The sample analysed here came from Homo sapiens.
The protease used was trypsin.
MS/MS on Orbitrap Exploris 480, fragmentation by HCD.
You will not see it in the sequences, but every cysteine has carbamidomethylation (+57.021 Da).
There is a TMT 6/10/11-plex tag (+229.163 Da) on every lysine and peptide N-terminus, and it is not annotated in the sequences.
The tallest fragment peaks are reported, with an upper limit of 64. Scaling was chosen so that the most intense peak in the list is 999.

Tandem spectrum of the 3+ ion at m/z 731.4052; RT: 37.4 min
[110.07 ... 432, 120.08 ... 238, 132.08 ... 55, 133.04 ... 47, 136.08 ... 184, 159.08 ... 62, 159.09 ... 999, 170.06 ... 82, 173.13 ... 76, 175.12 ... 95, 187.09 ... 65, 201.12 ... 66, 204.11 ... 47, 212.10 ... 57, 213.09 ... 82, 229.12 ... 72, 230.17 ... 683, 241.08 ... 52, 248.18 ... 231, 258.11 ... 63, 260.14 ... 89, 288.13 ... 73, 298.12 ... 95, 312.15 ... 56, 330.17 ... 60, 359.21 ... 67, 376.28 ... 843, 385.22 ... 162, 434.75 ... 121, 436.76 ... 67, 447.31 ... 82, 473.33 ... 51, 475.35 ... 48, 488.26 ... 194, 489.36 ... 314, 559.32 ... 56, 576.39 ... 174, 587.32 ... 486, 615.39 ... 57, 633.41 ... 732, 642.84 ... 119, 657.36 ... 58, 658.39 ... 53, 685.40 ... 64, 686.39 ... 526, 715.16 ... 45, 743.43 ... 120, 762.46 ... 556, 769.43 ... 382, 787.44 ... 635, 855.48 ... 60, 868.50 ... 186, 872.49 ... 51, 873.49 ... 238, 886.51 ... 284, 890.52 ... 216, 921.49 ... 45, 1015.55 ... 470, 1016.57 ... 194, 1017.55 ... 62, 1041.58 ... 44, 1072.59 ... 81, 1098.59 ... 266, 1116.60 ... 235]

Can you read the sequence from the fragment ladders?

Precursor m/z 731.4052, charge 3+, neutral mass 2191.194 Da.

The y ions, taken from the C-terminus, build up from water plus a proton (19.018):
y1 376.28: +357.26 = K(+229.16)
y2 489.36: +113.08 = L/I
y3 576.39: +87.03 = S
y4 633.41: +57.02 = G
y5 762.46: +129.05 = E
y6 890.52: +128.06 = Q
Mass difference, last y ion to MH+: 1301.68 = an unresolved gap

b ladder, read from the N-terminal end, beginning with a proton (1.007):
b1 359.21: +358.20 = E with the terminal +229.16
b2 488.26: +129.05 = E
b3 587.32: +99.06 = V
b4 686.39: +99.07 = V
b5 787.44: +101.05 = T
b6 886.51: +99.07 = V
b7 1015.55: +129.04 = E
b8 1116.60: +101.05 = T

From b 1116.60, y 890.52 and the neutral mass: 186.09 = W

Peptide: EEVVTVETWQEGSLK | calculated mass: 2191.178 Da. The masses do not tell L from I, so that choice is not read from the ladders.

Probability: 0.90
Identified fragments: y1+ 376.28; y2+ 489.36; y3+ 576.39; y4+ 633.41; y5+ 762.46; y6+ 890.52; b1+ 359.21; b2+ 488.26; b3+ 587.32; b4+ 686.39; b5+ 787.44; b6+ 886.51; b7+ 1015.55; b8+ 1116.60; y6-NH3+ 873.49; y6-H2O++ 436.76; b5-H2O+ 769.43; b6-H2O+ 868.50; b8-H2O+ 1098.59; a3+ 559.32; internal-VT-CO 173.13; internal-VT 201.12; internal-EV 229.12; internal-QE 258.11; internal-TW-CO 260.14; internal-TW 288.13; internal-TVE 330.17; W immonium 159.09; whole tag 230.17